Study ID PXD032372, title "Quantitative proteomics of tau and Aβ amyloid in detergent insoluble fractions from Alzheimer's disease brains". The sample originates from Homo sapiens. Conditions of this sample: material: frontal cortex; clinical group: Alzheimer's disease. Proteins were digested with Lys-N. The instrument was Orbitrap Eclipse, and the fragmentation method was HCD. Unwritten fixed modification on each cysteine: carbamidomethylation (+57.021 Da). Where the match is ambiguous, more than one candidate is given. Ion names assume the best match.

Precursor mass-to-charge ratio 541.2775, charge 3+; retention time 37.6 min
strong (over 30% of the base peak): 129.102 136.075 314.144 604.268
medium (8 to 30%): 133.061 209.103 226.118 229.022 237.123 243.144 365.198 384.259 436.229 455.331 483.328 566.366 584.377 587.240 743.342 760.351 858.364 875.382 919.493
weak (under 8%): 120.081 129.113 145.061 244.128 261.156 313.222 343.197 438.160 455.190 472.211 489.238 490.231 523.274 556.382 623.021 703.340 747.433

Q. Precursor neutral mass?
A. 1620.811 Da, i.e. (m/z − 1.00728) × 3.

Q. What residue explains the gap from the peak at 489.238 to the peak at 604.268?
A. It works out to 115.030, which fits aspartate (D) (residue mass 115.027).

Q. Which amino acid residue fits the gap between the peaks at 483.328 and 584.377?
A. The gap amounts to 101.049; the matching residue is threonine (T) at residue mass 101.048.

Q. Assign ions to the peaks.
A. 136.075: imm. Y, 604.268: y5, 584.377: b6, 875.382: y8, 483.328: b5, 566.366: b6-H2O, 760.351: y7, 587.240: y5-NH3, 133.061: y1, 858.364: y8-NH3, 384.259: b4, 919.493: b9, 243.144: y2-H2O, 455.331: a5, 703.340: y6, 472.211: y4-NH3, 261.156: y2, 556.382: a6, 244.128: y2-NH3, 489.238: y4, 343.197: int(AAVT), 747.433: b7, 313.222: b3

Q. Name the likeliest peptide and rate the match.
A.
  KLAAVTYN(+0.98)GVDNNKN: almost certain

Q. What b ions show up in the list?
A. b3, b4, b5, b6, b7 and b9.

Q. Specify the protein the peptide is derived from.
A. Septin-7 (SEPTIN7, Q16181), residues 313 to 327.

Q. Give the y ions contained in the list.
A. y1, y2, y4, y5, y6, y7 and y8.

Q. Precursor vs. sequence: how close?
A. Compared with the calculated m/z (541.2775), the error amounts to 0.0 ppm.